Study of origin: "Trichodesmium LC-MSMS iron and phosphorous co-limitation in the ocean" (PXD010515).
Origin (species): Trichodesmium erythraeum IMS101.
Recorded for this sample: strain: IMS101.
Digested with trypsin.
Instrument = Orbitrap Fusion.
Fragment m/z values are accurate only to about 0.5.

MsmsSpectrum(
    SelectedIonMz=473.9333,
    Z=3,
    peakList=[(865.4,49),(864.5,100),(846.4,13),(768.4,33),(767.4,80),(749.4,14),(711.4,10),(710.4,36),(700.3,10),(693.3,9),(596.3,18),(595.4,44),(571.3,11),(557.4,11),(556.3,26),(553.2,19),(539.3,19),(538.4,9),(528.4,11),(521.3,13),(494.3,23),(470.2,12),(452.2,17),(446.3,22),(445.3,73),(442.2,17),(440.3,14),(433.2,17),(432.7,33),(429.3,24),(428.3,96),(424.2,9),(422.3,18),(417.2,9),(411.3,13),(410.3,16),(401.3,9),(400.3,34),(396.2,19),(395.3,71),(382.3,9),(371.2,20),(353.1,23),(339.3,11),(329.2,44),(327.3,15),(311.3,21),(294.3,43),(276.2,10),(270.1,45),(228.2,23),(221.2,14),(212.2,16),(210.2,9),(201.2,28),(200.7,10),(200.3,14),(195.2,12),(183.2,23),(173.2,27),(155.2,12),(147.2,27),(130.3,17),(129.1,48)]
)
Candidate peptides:
1. KVTVQPGDTVTFK - very strong, 99%
Mods: none | Theoretical neutral mass: 1418.7769 Da | Precursor error: +0.8 ppm | Explained intensity: 61% | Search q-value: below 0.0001 | Protein: Plastocyanin (Tery_2563, Q111R2) | Location: 51-63 | Protein's organism: Trichodesmium erythraeum | Precursor neutral mass: 1418.778 Da
What each peak is: 129.1 is y(1)-H2O, 147.2 is y(1), 200.3 is a(2), 210.2 is b(2)-H2O, 228.2 is b(2), 276.2 is y(2)-H2O, 294.3 is y(2), 311.3 is b(3)-H2O, 327.3 is b(6) 2+, 329.2 is b(3), 395.3 is y(3), 396.2 is y(3) M+1, 410.3 is b(4)-H2O, 428.3 is b(4), 429.3 is b(4) M+1, 432.7 is y(8) 2+, 494.3 is y(4), 528.4 is a(5), 538.4 is b(5)-H2O, 539.3 is b(5)-NH3, 556.3 is b(5), 557.4 is b(5) M+1, 595.4 is y(5), 596.3 is y(5) M+1, 710.4 is y(6) or b(7), 767.4 is y(7), 768.4 is y(7) M+1, 864.5 is y(8), 865.4 is y(8) M+1